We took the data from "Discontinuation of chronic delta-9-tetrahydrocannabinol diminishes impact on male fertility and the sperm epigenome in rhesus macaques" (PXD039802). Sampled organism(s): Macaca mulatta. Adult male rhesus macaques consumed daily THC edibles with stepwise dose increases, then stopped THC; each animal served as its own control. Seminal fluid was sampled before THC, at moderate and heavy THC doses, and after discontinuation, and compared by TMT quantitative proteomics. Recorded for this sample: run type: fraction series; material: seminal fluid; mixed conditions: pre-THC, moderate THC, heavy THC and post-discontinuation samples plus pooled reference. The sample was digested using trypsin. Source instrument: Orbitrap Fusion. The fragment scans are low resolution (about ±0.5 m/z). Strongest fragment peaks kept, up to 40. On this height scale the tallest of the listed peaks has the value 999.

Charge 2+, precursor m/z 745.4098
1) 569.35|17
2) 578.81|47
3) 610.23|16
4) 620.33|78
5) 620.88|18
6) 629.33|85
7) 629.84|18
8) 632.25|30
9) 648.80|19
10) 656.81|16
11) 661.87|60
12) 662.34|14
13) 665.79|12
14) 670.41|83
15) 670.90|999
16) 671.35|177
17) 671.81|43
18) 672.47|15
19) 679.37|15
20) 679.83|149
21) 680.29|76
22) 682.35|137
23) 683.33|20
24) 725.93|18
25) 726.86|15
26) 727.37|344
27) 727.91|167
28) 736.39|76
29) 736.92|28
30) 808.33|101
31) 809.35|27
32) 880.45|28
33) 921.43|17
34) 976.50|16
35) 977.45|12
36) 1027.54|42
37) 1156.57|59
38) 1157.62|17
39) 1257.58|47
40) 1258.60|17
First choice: [+304.2071]-TYLPTFETTI 0.90
Mods: a TMTpro tag on the N-terminus
Intensity explained: 18%
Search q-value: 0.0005
Residues whose order the peaks leave open: T1-L3, P4-T5, T9-I10
Fragment assignments:
1) 569.35|17 <?>
2) 578.81|47 <?>
3) 610.23|16 <?>
4) 620.33|78 <?>
5) 620.88|18 <?>
6) 629.33|85 <?>
7) 629.84|18 <?>
8) 632.25|30 <?>
9) 648.80|19 <?>
10) 656.81|16 <?>
11) 661.87|60 <?>
12) 662.34|14 <?>
13) 665.79|12 <?>
14) 670.41|83 <?>
15) 670.90|999 <?>
16) 671.35|177 <?>
17) 671.81|43 <?>
18) 672.47|15 <?>
19) 679.37|15 <?>
20) 679.83|149 <?>
21) 680.29|76 <?>
22) 682.35|137 <b3+>
23) 683.33|20 <b3+ isotope>
24) 725.93|18 <?>
25) 726.86|15 <?>
26) 727.37|344 <?>
27) 727.91|167 <?>
28) 736.39|76 <p-H2O++>
29) 736.92|28 <?>
30) 808.33|101 <y7+>
31) 809.35|27 <y7+ isotope>
32) 880.45|28 <b5+>
33) 921.43|17 <?>
34) 976.50|16 <?>
35) 977.45|12 <?>
36) 1027.54|42 <b6+>
37) 1156.57|59 <b7+>
38) 1157.62|17 <b7+ isotope>
39) 1257.58|47 <b8+>
40) 1258.60|17 <b8+ isotope>